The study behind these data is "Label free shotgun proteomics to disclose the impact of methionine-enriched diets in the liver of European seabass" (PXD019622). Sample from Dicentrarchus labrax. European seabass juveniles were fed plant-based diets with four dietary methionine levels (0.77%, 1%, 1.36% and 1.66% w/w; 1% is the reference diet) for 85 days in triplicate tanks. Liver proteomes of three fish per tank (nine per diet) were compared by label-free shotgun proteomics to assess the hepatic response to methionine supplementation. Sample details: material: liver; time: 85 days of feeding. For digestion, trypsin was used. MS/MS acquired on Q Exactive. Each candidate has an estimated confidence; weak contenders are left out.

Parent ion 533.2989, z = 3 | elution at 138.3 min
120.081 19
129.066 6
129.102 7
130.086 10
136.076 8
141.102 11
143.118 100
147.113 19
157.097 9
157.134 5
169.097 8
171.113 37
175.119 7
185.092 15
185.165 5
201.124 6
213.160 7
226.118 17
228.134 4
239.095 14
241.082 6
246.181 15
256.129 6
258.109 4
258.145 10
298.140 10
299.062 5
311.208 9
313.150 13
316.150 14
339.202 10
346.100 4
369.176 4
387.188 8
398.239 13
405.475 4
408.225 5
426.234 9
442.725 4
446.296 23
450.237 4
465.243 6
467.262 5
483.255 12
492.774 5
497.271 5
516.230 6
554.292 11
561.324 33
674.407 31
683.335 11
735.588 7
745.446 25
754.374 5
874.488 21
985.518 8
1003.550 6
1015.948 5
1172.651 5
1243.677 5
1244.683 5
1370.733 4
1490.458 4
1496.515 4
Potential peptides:
1. AVSPAGLQEAIDSLVK [confident, 99%]
Modifications: none; Formula: C70H120N18O24; Monoisotopic mass: 1596.8723 Da; Error: +1.6 ppm; Matched intensity: 76%; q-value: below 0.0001; Protein: Phosphoacetylglucosamine mutase (pgm3, A0A8C4ELL2); Species: Dicentrarchus labrax; Order not shown by the fragments: A1-V2, P4-A5, L7-Q8, S13-L14
Ions assigned:
129.07 → internal-AG
129.10 → y_1-H2O
130.09 → y_1-NH3
141.10 → internal-PA-CO
143.12 → a_2
147.11 → y_1
157.10 → internal-SP-CO
169.10 → internal-PA
171.11 → b_2
185.09 → internal-SP
185.17 → internal-LV-CO
201.12 → internal-SL
213.16 → internal-LV
226.12 → internal-PAG
246.18 → y_2
256.13 → internal-SPA
258.11 → internal-QE
258.15 → b_3
298.14 → internal-IDS-H2O
313.15 → internal-SPAG
316.15 → internal-IDS
339.20 → internal-PAGL
387.19 → internal-AIDS
398.24 → a_5
408.23 → b_5-H2O
426.23 → b_5
446.30 → y_4
465.24 → b_6-H2O
467.26 → internal-PAGLQ
483.26 → b_6
492.77 → y_9-H2O^2
561.32 → y_5
674.41 → y_6
745.45 → y_7
874.49 → y_8
985.52 → y_9-NH3
1172.65 → y_11